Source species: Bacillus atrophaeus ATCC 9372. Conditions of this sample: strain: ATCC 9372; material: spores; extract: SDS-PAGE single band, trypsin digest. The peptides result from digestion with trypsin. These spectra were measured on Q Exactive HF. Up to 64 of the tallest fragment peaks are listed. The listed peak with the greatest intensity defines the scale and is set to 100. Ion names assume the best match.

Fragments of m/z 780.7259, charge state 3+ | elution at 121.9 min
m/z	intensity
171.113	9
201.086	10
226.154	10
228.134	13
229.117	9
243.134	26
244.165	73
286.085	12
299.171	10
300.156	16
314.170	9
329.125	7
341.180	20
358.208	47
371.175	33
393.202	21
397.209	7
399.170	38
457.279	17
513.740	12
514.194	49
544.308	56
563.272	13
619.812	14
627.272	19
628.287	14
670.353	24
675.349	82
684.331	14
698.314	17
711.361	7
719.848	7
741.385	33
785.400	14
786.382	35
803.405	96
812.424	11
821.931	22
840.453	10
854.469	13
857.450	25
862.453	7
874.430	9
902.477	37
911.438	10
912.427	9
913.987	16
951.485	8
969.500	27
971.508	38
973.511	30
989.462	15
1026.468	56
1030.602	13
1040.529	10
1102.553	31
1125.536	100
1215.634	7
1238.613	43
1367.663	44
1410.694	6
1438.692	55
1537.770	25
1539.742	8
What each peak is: 244.165 y_2; 358.208 y_3; 457.279 y_4; 544.308 y_5; 675.349 y_6; 803.405 y_7; 902.477 y_8; 973.511 y_9; 1102.553 y_10; 1215.634 y_11; 821.931 y_15++; 857.450 y_16++; 913.987 y_17++; 971.508 y_18++; 286.085 b_3; 399.170 b_4; 514.194 b_5; 627.272 b_6; 698.314 b_7; 911.438 b_9; 1026.468 b_10; 513.740 b_10++; 1125.536 b_11; 563.272 b_11++; 1238.613 b_12; 619.812 b_12++; 1367.663 b_13; 684.331 b_13++; 1438.692 b_14; 719.848 b_14++; 1537.770 b_15; 226.154 y_2-H2O; 341.180 y_3-NH3; 785.400 y_7-H2O; 786.382 y_7-NH3; 393.202 y_7-H2O++; 371.175 a_4; 1410.694 a_14; 171.113 AV internal; 201.086 EA internal; 228.134 VQ internal; 229.117 ID internal; 243.134 LE internal; 299.171 AVQ internal; 300.156 AID internal; 314.170 LEA internal
Suggested sequence: C[Pyro-carbamidomethyl]AAIDLAGRDVLEAVQMSVNPK
How sure: 0.70
Neutral mass: 2339.156 Da